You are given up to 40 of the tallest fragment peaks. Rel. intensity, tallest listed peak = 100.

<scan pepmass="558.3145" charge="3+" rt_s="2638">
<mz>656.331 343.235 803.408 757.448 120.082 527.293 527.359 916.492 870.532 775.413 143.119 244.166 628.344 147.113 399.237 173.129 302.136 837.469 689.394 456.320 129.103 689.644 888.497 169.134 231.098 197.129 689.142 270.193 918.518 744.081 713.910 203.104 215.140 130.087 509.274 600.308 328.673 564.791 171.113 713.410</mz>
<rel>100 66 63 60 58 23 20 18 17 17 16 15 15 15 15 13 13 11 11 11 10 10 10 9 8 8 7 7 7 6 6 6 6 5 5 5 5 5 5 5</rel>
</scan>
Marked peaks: 120.082 (F immonium), 129.103 (y1-H2O), 130.087 (y1-NH3), 147.113 (y1), 169.134 (internal PV-CO), 197.129 (internal PV), 203.104 (internal TE-CO), 215.140 (internal LT), 231.098 (internal TE), 270.193 (b2), 302.136 (internal TEA), 328.673 (b5++), 343.235 (y3), 399.237 (b3), 456.320 (y4), 509.274 (b8++), 527.293 (b4), 527.359 (y5), 564.791 (b9-H2O++), 600.308 (b10-H2O++), 757.448 (y7), 775.413 (a6), 803.408 (b6), 870.532 (y8), 888.497 (a7), 916.492 (b7)
Ranking:
#1 RIEQEFLTEALPVK (confidence 99%)
Mods: none
Explained intensity: 68%
Protein match: Ribonucleoside-diphosphate reductase subunit M2 (RRM2, P31350)
Organism: Homo sapiens
Observed mass: 1671.922 Da

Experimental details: The material is from Homo sapiens. The fragmentation method was HCD.